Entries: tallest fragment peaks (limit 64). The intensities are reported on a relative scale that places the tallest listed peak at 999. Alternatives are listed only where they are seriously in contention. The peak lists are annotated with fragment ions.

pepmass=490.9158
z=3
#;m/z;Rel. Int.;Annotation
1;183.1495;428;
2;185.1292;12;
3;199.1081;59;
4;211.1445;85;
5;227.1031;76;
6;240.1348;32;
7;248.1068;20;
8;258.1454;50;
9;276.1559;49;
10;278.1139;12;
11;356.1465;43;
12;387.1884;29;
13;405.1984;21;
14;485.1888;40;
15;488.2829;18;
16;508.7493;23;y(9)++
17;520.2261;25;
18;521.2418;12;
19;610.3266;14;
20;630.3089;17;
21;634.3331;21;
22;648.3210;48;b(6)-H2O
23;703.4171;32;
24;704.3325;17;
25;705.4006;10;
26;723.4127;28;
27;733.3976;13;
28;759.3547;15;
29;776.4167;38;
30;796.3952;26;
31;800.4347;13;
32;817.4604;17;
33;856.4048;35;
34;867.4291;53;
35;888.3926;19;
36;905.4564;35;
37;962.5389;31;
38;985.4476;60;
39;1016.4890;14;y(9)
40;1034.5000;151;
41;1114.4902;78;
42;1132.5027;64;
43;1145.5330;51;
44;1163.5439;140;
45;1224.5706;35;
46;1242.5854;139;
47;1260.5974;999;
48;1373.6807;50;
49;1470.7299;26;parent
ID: HAFVNPTENSQVK
Assignment confidence: possible
Observed mass: 1469.726 Da

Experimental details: The sample comes from Saccharomyces cerevisiae. Protein digestion was performed with trypsin. Instrument | Orbitrap Fusion Lumos. Fragments with a clear isotope pattern were recalculated as singly charged ions.